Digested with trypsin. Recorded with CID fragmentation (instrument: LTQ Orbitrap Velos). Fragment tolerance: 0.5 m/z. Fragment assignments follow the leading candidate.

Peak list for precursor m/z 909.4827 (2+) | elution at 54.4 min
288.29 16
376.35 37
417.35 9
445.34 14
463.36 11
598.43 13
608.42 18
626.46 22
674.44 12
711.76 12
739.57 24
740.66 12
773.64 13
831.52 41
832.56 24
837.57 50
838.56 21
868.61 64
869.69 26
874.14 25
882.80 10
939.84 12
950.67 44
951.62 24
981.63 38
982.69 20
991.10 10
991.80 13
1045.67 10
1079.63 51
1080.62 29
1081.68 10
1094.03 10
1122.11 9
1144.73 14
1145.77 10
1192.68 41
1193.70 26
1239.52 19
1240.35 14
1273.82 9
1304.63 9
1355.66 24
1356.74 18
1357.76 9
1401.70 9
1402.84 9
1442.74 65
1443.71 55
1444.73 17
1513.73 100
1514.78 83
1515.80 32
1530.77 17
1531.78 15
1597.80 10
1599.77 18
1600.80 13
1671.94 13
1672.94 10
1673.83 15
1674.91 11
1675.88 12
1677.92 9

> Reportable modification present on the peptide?
Yes, specifically an iTRAQ 8-plex tag on the N-terminus.

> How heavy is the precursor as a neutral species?
Take the m/z, subtract 1.00728, multiply what remains by 2, and you get 1816.951 Da.

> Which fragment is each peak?
y2	288.29
b1	376.35
y3	417.35
b2-H2O	445.34
b2	463.36
a3	598.43
b3-H2O	608.42
b3	626.46
y5	674.44
b4	739.57
b4 M+1	740.66
y6	837.57
y6 M+1	838.56
b5	868.61
b5 M+1	869.69
y7	950.67
y7 M+1	951.62
b6	981.63
b6 M+1	982.69
y8	1079.63
y8 M+1	1080.62
b7	1144.73
b7 M+1	1145.77
y9	1192.68
y9 M+1	1193.70
y10	1355.66
y10 M+1	1356.74
b9	1401.70
b9 M+1	1402.84
y11	1442.74
y11 M+1	1443.71
b10	1530.77
b10 M+1	1531.78

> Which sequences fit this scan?
[iTRAQ8plex]-ASYLEIYQEEIR
Reliability: 99%